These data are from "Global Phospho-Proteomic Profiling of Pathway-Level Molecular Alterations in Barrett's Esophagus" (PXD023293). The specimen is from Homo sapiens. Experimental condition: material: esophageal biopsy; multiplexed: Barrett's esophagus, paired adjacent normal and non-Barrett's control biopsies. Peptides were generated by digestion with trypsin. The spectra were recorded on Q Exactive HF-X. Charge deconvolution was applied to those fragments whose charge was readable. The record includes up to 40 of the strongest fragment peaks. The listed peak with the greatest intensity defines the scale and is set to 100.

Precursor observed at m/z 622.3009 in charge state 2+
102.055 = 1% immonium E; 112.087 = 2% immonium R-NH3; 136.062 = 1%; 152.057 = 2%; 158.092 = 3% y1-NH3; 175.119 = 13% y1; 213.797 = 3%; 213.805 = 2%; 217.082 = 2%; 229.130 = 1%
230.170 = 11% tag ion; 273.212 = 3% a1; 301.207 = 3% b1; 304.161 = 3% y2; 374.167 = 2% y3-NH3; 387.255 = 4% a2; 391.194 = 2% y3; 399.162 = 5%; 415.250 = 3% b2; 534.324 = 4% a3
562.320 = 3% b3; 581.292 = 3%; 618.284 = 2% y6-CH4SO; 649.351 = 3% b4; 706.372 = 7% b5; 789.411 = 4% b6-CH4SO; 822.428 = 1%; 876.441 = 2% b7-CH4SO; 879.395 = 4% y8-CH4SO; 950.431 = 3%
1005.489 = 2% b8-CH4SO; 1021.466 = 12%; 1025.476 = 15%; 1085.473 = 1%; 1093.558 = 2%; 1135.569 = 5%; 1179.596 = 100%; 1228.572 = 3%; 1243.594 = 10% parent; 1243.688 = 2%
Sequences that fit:
1) [TMT6plex]-ANFSGM[Oxidation]SER | 99%
Modified residues: a TMT 6/10/11-plex tag on the N-terminus and oxidation on M6 | Theoretical neutral mass: 1242.5866 Da | Share of listed intensity explained: 35% | Measured neutral mass: 1242.587 Da | Order taken from the database: none